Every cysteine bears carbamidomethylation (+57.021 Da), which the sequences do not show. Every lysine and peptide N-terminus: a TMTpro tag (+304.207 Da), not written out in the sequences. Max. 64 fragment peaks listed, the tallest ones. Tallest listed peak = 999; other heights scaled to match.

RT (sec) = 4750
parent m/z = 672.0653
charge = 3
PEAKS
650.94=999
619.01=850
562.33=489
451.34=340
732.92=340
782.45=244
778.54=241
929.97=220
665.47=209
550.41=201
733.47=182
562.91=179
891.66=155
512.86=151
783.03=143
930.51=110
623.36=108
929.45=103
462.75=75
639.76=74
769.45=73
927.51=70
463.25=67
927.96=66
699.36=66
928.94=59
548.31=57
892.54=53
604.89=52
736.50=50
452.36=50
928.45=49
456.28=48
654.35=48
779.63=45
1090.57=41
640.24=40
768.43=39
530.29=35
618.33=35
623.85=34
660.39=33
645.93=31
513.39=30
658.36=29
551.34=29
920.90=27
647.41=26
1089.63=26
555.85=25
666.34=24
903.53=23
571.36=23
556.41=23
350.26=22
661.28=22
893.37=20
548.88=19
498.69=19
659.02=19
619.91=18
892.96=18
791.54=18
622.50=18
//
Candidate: EHQPDLVILDVK
ID confidence: 99%
Modified residues: only the fixed ones
Molecular formula: C79[13C]14H154N18[15N]4O26
Error: -0.7 ppm
Cleavages seen: 9 of 11
Measured neutral mass: 2013.174 Da
Ion assignments: 350.26: b3++, 451.34: y1, 452.36: y1 isotope, 456.28: b5++, 512.86: b6++, 550.41: y2, 551.34: y2 isotope, 562.33: b7++, 571.36: b2, 619.01: b8++, 647.41: y3-H2O, 658.36: y9++, 665.47: y3, 666.34: y3 isotope, 699.36: b3, 732.92: b10++, 778.54: y4, 779.63: y4 isotope, 891.66: y5, 892.54: y5 isotope

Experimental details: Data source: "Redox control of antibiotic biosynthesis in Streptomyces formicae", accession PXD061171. Organism: Streptomyces formicae. Sample details: material: whole-cell biomass; medium: SFM agar; time: 5 days growth. For digestion, trypsin was used. MS instrument: Orbitrap Eclipse | fragmentation: CID. Low-resolution MS/MS; allow 0.5 m/z on fragment masses.